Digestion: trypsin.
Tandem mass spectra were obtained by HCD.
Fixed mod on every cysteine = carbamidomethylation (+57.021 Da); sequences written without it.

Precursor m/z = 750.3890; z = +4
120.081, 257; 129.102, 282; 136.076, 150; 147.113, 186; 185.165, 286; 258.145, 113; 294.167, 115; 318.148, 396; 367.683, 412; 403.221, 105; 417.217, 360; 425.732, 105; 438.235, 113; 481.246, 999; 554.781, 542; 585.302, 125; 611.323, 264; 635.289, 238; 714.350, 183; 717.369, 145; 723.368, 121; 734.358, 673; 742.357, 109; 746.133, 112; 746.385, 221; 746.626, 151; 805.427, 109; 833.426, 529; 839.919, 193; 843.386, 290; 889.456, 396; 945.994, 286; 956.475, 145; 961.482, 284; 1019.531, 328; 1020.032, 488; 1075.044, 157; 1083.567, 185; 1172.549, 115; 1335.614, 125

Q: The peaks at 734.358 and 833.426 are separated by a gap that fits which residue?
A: Peak-to-peak difference 99.068; matches valine (V), residue mass 99.068.

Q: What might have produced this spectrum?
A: HRPEDVVQFLVSKKYSEIEEFYQK (prob. 99%)

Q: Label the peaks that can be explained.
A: 120.081 immonium F, 129.102 y1-H2O, 136.076 immonium Y, 147.113 y1, 258.145 y2-NH3, 294.167 b2, 318.148 b5++, 367.683 b6++, 417.217 b7++, 438.235 y3, 481.246 b8++, 554.781 b9++, 585.302 y4, 611.323 b10++, 635.289 b5, 714.350 y5, 734.358 b6, 746.133 p-NH3++++, 746.385 p-NH3++++ isotope, 805.427 a7, 833.426 b7, 839.919 y13++, 843.386 y6, 889.456 y14++, 945.994 y15++, 956.475 y7, 961.482 b8, 1019.531 y16++, 1020.032 y16++ isotope, 1075.044 y17-NH3++, 1083.567 y17++, 1172.549 y9, 1335.614 y10

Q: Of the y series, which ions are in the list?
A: y1, y3, y4, y5, y6, y7, y9, y10, y13, y14, y15, y16 and y17.

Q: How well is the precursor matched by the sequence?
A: The mass error is +1.1 ppm, as the calculated m/z is 750.3882.